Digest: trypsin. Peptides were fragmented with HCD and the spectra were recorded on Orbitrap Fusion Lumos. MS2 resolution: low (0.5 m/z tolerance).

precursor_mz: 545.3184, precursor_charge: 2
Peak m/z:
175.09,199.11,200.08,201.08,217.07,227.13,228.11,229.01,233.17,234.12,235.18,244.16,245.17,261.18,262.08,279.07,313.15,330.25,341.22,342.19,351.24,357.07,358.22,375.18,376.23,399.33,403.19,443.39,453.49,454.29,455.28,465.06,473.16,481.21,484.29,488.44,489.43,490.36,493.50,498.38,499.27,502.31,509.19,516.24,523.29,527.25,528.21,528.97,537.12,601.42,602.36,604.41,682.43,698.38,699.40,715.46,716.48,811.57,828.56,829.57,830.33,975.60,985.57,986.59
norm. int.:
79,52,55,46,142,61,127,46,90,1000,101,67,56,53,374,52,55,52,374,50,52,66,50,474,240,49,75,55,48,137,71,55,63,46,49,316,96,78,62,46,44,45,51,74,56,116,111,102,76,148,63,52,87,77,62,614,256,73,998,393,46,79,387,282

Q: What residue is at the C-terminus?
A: It is lysine (K).

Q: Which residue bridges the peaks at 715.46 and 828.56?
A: gap=113.10; residue=leucine or isoleucine (L/I); residue mass=113.08

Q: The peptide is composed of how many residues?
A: It has 9 residues.

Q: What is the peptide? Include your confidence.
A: NFLNILLDK
Posterior probability: 99%

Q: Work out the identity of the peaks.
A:
* 234.12 = a2
* 262.08 = y2 or b2
* 375.18 = b3 or y3
* 488.44 = y4 or y8^2+
* 601.42 = y5
* 602.36 = b5
* 715.46 = y6
* 716.48 = y6 M+1
* 828.56 = y7
* 829.57 = y7 M+1
* 975.60 = y8

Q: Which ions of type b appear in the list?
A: b5.

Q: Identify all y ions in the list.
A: y5, y6, y7 and y8.

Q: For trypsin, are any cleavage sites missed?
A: Missed cleavages: none.